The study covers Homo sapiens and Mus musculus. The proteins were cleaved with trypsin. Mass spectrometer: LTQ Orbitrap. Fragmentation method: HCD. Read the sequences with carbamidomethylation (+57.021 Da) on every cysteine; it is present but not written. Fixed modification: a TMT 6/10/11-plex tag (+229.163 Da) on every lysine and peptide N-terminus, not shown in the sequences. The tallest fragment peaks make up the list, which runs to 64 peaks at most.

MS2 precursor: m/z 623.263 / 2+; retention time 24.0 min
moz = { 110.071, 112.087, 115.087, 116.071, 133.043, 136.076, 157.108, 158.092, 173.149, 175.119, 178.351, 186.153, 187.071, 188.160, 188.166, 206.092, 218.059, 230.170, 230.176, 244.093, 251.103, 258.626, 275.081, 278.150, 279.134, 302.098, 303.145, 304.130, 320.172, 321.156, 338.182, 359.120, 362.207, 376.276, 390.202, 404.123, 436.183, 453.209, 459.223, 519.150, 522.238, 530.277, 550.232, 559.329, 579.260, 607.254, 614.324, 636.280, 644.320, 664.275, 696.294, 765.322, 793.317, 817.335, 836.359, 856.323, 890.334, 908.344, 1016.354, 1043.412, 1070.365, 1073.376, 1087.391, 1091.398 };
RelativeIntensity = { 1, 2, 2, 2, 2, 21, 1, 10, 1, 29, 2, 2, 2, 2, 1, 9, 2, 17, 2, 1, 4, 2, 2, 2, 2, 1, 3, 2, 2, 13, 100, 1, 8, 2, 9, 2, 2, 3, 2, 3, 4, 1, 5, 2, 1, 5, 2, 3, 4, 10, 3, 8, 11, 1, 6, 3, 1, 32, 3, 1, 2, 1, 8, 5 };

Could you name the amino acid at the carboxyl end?
Arginine (R).

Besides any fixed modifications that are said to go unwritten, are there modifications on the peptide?
No reportable modification.

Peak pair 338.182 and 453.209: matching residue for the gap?
For a gap of 115.027, the match is aspartate (D), with residue mass 115.027.

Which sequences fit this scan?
{"CCGGEDYR": "99%"}

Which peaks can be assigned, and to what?
immonium R-17 (112.087), immonium C(cam) (133.043), immonium Y (136.076), y1-18 (157.108), y1-17 (158.092), y1 (175.119), internal GE (187.071), internal CG (218.059), whole tag (230.170), internal GGE (244.093), internal CGG (275.081), internal GED (302.098), y2-18 (320.172), y2-17 (321.156), y2 (338.182), internal GGED (359.120), a1 (362.207), b1 (390.202), internal CGGE (404.123), y3-17 (436.183), y3 (453.209), a2 (522.238), b2 (550.232), a3 (579.260), b3 (607.254), a4 (636.280), b4 (664.275), y6 (696.294), a5 (765.322), b5 (793.317), y7 (856.323), b6-18 (890.334), b6 (908.344)

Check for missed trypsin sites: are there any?
Missed sites: 0.